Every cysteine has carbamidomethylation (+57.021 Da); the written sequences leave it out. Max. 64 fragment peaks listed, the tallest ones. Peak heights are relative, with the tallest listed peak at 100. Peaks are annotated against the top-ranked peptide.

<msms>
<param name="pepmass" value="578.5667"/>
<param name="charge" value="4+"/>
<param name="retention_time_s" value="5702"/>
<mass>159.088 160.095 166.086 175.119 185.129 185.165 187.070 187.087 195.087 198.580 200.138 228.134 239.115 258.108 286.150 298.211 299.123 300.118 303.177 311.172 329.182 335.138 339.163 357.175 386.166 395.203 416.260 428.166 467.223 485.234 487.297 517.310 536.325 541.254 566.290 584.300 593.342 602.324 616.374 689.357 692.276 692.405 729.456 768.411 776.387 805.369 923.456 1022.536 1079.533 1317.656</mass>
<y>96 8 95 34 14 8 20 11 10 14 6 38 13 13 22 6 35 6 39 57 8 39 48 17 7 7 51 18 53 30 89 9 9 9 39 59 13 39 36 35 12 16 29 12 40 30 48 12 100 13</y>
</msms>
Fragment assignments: {"175.119": "y(1) +R", "303.177": "y(2) +Q", "416.260": "y(3) +I", "487.297": "y(4) +A", "602.324": "y(5) +D", "689.357": "y(6) +S", "776.387": "y(7) +S", "923.456": "y(8) +F", "1022.536": "y(9) +V", "1079.533": "y(10) +G", "1317.656": "y(12) +TH", "187.070": "b(2) +EG", "258.108": "b(3) +A", "357.175": "b(4) +V", "485.234": "b(5) +Q", "584.300": "b(6) +V", "286.150": "y(2)-NH3", "339.163": "b(4)-H2O", "467.223": "b(5)-H2O", "566.290": "b(6)-H2O", "329.182": "a(4)", "185.129": "int(IA)", "195.087": "int(HG)", "200.138": "int(VQ-CO)", "228.134": "int(VQ)", "239.115": "int(TH)", "298.211": "int(IAL)", "395.203": "int(THGV)"}
Match: EGAVQVIALITHGVFSSDAIQR
How sure: high
Could also be: none close
PTMs: none
Formula: C102H167N29O32
Calculated mass: 2310.2332 Da
Explained intensity: 61%
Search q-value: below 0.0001
Source protein: ribose-phosphate diphosphokinase (SMACR_03966, A0A8S8ZYG5)
Taxon: Sordaria macrospora

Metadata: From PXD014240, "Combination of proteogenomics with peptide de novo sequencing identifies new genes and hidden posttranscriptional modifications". Source organism: Sordaria macrospora. Conditions of this sample: strain: R19027 (wild type); genotype: wild type; genome: PRJNA391581; material: mycelium; time: 7 days; medium: BMM liquid medium; method: trypsin digestion, pH 8. The proteins had been digested by trypsin.